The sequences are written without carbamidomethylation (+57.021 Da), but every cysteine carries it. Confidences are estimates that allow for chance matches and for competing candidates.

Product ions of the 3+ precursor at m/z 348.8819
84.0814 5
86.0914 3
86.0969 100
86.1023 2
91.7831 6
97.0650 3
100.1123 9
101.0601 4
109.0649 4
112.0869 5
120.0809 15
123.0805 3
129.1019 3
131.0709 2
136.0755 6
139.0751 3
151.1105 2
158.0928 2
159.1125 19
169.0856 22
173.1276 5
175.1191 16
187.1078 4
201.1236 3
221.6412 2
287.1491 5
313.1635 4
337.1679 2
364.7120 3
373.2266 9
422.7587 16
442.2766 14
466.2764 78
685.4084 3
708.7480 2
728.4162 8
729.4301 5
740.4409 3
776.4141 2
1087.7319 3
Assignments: 86.0969 is imm L/I; 112.0869 is imm R-NH3; 120.0809 is imm F; 158.0928 is y1-NH3+; 159.1125 is int(SV-CO); 173.1276 is a2+; 175.1191 is y1+; 187.1078 is int(SV); 201.1236 is b2+; 221.6412 is y4++; 364.7120 is y6-NH3++; 373.2266 is y6++; 422.7587 is y7++; 442.2766 is y4+; 466.2764 is y8++; 728.4162 is y6-NH3+
Best hit: ISVFRPGLR (prob. 99%)
Precursor error: -0.1 ppm | Share of listed intensity explained: 74% | Protein match: Single-stranded DNA-binding protein, mitochondrial (Ssbp1, Q9CYR0) | Position in protein: 87-95 | Protein's organism: Mus musculus | Order not fixed by the main ion series: F4-R5, P6-L8

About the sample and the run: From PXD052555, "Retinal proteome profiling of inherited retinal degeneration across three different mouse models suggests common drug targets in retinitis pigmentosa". The sample originates from Mus musculus. The peptides result from digestion with trypsin. The measurements used Q Exactive as the mass spectrometer and HCD for fragmentation.